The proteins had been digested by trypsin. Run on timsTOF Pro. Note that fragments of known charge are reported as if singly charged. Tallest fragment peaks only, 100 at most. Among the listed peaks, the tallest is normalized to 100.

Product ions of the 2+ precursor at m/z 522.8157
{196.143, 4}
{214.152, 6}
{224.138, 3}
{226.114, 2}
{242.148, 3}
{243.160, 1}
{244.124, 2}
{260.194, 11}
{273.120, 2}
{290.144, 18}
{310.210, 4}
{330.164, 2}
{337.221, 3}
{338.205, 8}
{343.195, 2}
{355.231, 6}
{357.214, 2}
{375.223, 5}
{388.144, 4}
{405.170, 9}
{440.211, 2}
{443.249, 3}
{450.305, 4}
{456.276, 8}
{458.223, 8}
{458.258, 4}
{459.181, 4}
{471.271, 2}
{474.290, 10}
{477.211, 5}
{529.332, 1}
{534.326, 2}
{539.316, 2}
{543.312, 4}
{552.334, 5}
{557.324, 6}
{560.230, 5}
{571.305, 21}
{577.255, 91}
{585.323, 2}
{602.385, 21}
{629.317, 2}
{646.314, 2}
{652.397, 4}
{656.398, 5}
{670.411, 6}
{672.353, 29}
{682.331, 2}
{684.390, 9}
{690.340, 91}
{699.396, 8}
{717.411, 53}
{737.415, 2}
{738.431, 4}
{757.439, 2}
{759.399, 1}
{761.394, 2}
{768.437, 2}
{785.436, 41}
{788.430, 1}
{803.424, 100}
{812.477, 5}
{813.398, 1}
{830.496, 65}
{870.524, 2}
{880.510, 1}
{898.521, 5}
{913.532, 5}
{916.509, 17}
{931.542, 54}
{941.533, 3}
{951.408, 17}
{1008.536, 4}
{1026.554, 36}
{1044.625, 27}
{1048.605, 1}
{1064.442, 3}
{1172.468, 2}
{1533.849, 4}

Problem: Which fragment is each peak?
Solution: 260.194 is y(2) +LK | 375.223 is y(3) +D | 474.290 is y(4) +V | 602.385 is y(5) +K | 717.411 is y(6) +D | 830.496 is y(7) +L | 931.542 is y(8) +T | 443.249 is b(4) | 670.411 is b(6) +KV | 785.436 is b(7) +D | 898.521 is b(8) +L | 357.214 is y(3)-H2O | 456.276 is y(4)-H2O | 699.396 is y(6)-H2O | 812.477 is y(7)-H2O | 913.532 is y(8)-H2O | 310.210 is b(3)-H2O | 652.397 is b(6)-H2O | 880.510 is b(8)-H2O | 757.439 is a(7) | 870.524 is a(8) | 1044.625 is p | 330.164 is int TLD | 343.195 is int DKV | 458.223 is int DKVD | 458.258 is int TLDK

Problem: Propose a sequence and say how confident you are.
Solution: LTLDKVDLK - 99%

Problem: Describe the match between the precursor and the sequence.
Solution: Since the calculated m/z is 522.8186, the error works out to -5.6 ppm.